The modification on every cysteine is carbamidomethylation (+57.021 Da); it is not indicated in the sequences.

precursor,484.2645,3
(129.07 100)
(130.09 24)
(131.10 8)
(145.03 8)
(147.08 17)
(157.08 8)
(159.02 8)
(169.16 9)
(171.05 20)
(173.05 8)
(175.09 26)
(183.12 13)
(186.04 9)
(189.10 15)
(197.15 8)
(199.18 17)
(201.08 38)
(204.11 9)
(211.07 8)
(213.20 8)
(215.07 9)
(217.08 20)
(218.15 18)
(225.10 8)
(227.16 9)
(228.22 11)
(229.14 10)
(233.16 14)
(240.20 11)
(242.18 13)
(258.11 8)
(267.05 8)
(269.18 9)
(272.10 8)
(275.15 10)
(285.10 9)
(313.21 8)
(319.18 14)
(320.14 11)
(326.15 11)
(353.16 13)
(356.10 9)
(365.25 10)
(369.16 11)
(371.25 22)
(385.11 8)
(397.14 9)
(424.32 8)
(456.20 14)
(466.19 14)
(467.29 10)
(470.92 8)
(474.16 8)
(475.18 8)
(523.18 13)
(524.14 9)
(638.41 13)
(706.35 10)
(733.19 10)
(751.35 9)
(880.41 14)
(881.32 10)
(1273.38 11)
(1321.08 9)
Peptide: TDLLKELDGFTAK, high
Calculated mass: 1449.7715 Da; Precursor error: +0.1 ppm; Backbone bonds with an ion: 9 of 12; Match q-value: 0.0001; Observed mass: 1449.772 Da; Order taken from the database: T1-D2, L3-K5
Peak annotations:
ion	m/z
y1-H2O	129.07
y1	147.08
a2	189.10
y2-NH3	201.08
b2	217.08
y2	218.15
b3-NH3	313.21
y3	319.18
y4	466.19
y5	523.18
y6	638.41
y7	751.35
y8	880.41
y8 isotope	881.32

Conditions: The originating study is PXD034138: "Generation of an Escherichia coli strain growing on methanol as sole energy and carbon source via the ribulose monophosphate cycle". Derived from Escherichia coli. Experimental condition: material: cells. Protein cleavage by trypsin. Source instrument: Orbitrap Fusion Lumos. Fragment tolerance: 0.5 m/z.